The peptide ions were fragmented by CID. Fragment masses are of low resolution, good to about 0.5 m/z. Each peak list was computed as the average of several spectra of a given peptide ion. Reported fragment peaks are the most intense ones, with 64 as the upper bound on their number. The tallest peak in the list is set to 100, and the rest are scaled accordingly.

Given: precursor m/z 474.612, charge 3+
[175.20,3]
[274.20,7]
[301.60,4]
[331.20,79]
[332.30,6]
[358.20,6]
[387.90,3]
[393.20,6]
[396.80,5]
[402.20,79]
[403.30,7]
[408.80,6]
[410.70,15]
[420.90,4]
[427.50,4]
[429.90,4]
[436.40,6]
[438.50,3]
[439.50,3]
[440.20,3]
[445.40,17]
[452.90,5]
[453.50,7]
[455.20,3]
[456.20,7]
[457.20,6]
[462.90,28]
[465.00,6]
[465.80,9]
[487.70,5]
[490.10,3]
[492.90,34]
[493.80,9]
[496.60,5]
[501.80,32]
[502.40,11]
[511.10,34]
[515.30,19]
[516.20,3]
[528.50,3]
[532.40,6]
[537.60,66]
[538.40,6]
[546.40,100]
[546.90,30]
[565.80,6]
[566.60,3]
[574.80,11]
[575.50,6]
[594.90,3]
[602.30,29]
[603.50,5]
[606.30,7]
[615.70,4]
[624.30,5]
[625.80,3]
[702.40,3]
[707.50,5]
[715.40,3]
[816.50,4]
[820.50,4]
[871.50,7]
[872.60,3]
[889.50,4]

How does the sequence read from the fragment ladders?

Precursor (3+) at m/z 474.612: neutral mass 1420.814 Da.

y-ion series, C-terminus onward, starting at 19.018 (water plus a proton):
y1 175.20: +156.18 = R
y2 274.20: +99.00 = V
y3 331.20: +57.00 = G
y4 402.20: +71.00 = A
y5 515.30: +113.10 = L/I
y6 602.30: +87.00 = S
y7 715.40: +113.10 = L/I
y8 816.50: +101.10 = T
Subtracting the last y ion from MH+: 605.32 = residues not identified by this step

b series read N-terminus first; origin at a proton (1.007):
b? 606.30: +605.29 = residues not identified by this step
b? 707.50: +101.20 = T
b? 820.50: +113.00 = L/I

Together the steps give [605.29]TLSLAGVR, with each open stretch written as its mass. L = Leu or Ile.

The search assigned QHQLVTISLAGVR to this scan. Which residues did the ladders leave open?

605.29: QHQLV, 605.329 by calculation
Calculated mass 1420.815 Da; observed 1420.814 Da.

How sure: 99%
Peak labels:
y1: 175.20
y2: 274.20
y3: 331.20
y7^2: 358.20
y4: 402.20
y4 iso1: 403.30
y8^2: 408.80
b7^2: 410.70
b8-H2O^2: 445.40
b9-H2O^2: 501.80
b9^2: 511.10
y5: 515.30
y5 iso1: 516.20
b10^2: 546.40
b11^2: 574.80
y6: 602.30
b5: 606.30
b12^2: 624.30
b6: 707.50
y7: 715.40
y8: 816.50
b7: 820.50
b8-H2O: 889.50